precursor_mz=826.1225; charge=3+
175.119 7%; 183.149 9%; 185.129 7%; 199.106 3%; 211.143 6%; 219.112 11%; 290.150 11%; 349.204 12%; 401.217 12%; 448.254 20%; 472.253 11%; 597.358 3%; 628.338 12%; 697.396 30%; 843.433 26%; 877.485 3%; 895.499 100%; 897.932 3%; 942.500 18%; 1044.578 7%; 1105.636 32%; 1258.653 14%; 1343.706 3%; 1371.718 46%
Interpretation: FAAVEADLRDLGLPLPTPTQPVR - 0.90
Modified residues: none
Calculated mass: 2475.3486 Da
Mass error: -1.2 ppm
Matched intensity: 77%
Stretches of unproven order: F1-A2, E5-G12, P14-L15, P16-T17, P18-V22
Matched peaks: 175.119 -> y1+; 183.149 -> int(LP-CO); 199.106 -> int(PT); 211.143 -> int(LP); 219.112 -> b2+; 290.150 -> b3+; 349.204 -> y6++; 448.254 -> y8++; 697.396 -> y6+; 877.485 -> y8-H2O+; 895.499 -> y8+; 1044.578 -> y19++; 1105.636 -> y10+; 1258.653 -> b12+; 1371.718 -> b13+

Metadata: The sample is from Pseudomonas putida KT2440. The sample: strain: PaW85 (KT2440 isogenic); material: whole cells; genotype: truA deletion; medium: M9 glucose + casamino acids; time: mid-log phase. The protein sample was treated with trypsin for digestion. Instrument used: LTQ Orbitrap XL.